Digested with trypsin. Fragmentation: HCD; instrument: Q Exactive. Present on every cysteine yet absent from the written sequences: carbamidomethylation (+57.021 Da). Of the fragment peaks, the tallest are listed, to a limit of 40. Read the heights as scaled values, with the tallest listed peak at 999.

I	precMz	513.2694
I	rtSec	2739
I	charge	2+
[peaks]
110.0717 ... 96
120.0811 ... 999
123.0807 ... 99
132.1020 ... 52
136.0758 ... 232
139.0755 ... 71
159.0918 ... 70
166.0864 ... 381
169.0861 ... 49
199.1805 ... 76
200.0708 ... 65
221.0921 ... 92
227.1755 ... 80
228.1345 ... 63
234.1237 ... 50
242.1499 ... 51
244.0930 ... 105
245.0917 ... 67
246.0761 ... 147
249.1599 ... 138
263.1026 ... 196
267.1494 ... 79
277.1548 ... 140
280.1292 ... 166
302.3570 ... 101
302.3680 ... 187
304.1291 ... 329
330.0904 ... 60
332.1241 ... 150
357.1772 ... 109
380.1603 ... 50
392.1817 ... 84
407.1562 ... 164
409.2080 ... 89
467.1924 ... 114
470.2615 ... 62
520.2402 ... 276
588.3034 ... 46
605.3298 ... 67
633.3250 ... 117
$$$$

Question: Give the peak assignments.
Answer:
y1 +F	166.0864
y2 +N	280.1292
b2 +IY	277.1548
b3 +D	392.1817
b4 +Q	520.2402
b5 +I	633.3250
y2-NH3	263.1026
a2	249.1599
a5	605.3298
internal II-CO	199.1805
internal II	227.1755
internal IN	228.1345
internal QI	242.1499
internal DQ	244.0930
internal DQI	357.1772
internal YDQ	407.1562
internal DQII	470.2615
imm. F	120.0811
imm. Y	136.0758

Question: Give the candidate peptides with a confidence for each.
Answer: IYDQIINF (99%)

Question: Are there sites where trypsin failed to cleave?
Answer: None present.

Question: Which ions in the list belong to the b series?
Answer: b2, b3, b4 and b5.

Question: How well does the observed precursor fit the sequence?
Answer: Calc. m/z 513.2687, error +1.3 ppm.

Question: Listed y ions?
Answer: y1 and y2.